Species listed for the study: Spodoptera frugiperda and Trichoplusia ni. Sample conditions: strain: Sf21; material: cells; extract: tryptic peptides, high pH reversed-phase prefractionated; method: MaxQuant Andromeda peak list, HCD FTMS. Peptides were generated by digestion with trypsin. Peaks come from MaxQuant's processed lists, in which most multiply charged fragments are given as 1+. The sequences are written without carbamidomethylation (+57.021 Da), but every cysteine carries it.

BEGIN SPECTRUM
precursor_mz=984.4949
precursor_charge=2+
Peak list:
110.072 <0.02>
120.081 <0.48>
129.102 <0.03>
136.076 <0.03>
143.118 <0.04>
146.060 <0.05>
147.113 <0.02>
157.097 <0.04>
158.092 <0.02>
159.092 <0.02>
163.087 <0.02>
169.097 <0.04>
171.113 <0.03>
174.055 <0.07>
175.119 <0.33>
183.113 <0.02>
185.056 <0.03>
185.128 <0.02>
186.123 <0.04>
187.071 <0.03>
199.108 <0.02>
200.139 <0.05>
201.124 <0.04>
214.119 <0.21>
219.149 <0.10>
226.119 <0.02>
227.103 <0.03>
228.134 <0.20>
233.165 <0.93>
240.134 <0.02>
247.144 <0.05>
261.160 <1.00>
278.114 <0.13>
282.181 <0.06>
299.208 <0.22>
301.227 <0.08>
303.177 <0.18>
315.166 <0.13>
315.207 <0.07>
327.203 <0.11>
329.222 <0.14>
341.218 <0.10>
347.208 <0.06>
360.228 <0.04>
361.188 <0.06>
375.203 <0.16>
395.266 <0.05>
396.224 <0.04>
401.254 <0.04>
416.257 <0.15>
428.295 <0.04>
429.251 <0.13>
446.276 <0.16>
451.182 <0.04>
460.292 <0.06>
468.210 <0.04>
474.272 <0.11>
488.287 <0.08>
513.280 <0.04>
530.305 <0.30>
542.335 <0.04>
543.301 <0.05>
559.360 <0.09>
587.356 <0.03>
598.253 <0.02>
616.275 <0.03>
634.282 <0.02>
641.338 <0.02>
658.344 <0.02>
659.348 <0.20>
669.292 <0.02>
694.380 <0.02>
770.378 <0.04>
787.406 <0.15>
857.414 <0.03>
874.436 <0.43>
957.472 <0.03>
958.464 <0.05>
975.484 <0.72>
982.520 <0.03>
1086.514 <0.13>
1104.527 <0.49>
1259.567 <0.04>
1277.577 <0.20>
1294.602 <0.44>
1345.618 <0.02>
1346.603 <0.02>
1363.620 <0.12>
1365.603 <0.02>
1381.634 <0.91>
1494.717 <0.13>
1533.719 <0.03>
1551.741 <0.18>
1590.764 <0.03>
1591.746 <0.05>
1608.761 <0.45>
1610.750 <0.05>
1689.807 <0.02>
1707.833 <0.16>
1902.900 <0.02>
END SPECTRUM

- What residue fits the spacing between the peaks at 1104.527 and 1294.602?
  With a residue mass of 190.074, tryptophan (W) with oxidation to kynurenine matches the gap of 190.075.

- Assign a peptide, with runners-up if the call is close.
  LFVGGLSW(kyn)ETSQENLQR
Conf.: fairly confident

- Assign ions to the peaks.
  - b2, 261.16
- a2, 233.17
- y11, 1381.63
- y8, 975.48
- y9, 1104.53
- Imm-F, 120.08
- y14, 1608.76
- y10, 1294.60
- y7, 874.44
- y1, 175.12
- y4, 530.31
- int. VGG, 214.12
- y5, 659.35
- y10-17, 1277.58
- int. NL, 228.13
- y2, 303.18
- y13, 1551.74
- a5, 446.28
- y15, 1707.83
- y6, 787.41
- y3, 416.26
- y12, 1494.72
- y9-18, 1086.51
- int. GGLS, 315.17
- int. SW(kyn), 278.11
- y11-18, 1363.62
- b5, 474.27
- int. VGGL, 327.20
- int. FV-28, 219.15
- a6, 559.36
- int. FVGG, 361.19
- y8-17, 958.46
- y14-17, 1591.75
- int. NL-28, 200.14
- int. FV, 247.14
- b3, 360.23
- int. LS, 201.12
- int. GL-28, 143.12
- y6-17, 770.38
- int. VG, 157.10
- y4-17, 513.28
- b6, 587.36
- y7-17, 857.41
- int. VG-28, 129.10
- int. GL, 171.11
- y14-18, 1590.76
- y8-18, 957.47
- y13-18, 1533.72
- int. LS-18, 183.11
- y1-17, 158.09
- y15-18, 1689.81
- Imm-W, 159.09
- y5-18, 641.34